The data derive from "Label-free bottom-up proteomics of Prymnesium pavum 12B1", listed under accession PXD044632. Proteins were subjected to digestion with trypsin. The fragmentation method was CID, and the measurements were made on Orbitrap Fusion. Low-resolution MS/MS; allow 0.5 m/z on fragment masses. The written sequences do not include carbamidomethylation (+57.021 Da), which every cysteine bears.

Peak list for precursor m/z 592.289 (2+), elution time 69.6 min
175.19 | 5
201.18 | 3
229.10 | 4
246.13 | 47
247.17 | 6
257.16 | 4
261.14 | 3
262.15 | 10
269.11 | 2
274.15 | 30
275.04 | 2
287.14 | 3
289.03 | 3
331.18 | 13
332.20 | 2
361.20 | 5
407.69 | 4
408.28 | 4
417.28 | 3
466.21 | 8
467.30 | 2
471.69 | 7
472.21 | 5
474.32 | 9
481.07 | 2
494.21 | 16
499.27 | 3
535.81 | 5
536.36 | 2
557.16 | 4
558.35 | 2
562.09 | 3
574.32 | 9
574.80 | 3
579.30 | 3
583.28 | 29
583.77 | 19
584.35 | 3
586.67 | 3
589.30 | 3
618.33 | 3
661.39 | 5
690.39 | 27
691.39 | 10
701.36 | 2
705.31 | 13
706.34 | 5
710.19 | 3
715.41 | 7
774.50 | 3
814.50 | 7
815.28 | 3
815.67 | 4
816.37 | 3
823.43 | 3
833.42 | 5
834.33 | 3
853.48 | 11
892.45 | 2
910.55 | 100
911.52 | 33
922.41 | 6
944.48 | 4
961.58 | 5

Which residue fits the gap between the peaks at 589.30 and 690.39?
Here the gap is 101.09, a match for threonine (T) with its residue mass of 101.05.

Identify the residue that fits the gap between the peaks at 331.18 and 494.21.
For a gap of 163.03, the match is tyrosine (Y), with residue mass 163.06.

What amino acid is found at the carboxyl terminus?
Arginine, written R.

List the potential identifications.
CIGYTDLVSR
Match confidence: near certain

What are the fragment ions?
175.19 -> y1+, 246.13 -> a2+, 262.15 -> y2+, 274.15 -> b2+, 331.18 -> b3+, 361.20 -> y3+, 466.21 -> a4+, 474.32 -> y4+, 494.21 -> b4+, 583.28 -> prec-H2O++, 589.30 -> y5+, 690.39 -> y6+, 691.39 -> y6+ isotope, 823.43 -> b7+, 853.48 -> y7+, 892.45 -> y8-H2O+, 910.55 -> y8+, 911.52 -> y8+ isotope, 922.41 -> b8+

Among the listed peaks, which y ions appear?
y1, y2, y3, y4, y5, y6, y7 and y8.